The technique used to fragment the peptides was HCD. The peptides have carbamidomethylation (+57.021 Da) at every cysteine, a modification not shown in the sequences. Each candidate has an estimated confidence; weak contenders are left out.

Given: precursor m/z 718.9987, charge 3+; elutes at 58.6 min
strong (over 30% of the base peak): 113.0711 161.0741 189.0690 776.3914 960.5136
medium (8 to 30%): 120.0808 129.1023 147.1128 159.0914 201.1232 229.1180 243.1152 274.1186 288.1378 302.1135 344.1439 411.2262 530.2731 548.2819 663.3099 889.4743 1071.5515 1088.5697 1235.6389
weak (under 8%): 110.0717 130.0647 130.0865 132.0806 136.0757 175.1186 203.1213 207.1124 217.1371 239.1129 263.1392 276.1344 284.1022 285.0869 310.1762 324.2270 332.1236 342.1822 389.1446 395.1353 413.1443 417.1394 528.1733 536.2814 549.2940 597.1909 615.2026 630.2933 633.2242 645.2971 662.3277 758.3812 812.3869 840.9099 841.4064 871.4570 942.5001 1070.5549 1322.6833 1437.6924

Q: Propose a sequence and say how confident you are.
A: GMVEDWDSFQAILDHTYK
ID confidence: near certain
Alternative assignments: nothing close

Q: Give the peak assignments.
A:
110.0717,imm H
120.0808,imm F
129.1023,y1-H2O
130.0865,y1-NH3
136.0757,imm Y
147.1128,y1
159.0914,imm W
161.0741,a2
189.0690,b2
201.1232,internal VE-CO
229.1180,internal VE
239.1129,internal HT
274.1186,internal DW-CO
276.1344,internal FQ
288.1378,b3
302.1135,internal DW
310.1762,y2
344.1439,internal VED
389.1446,internal WDS
411.2262,y3
417.1394,internal DWD
530.2731,y4-H2O
536.2814,y9-NH3 2+
548.2819,y4
645.2971,y5-H2O
663.3099,y5
758.3812,y6-H2O
776.3914,y6
812.3869,y13 2+
871.4570,y7-H2O
889.4743,y7
942.5001,y8-H2O
960.5136,y8
1070.5549,y9-H2O
1071.5515,y9-NH3
1088.5697,y9
1235.6389,y10
1322.6833,y11
1437.6924,y12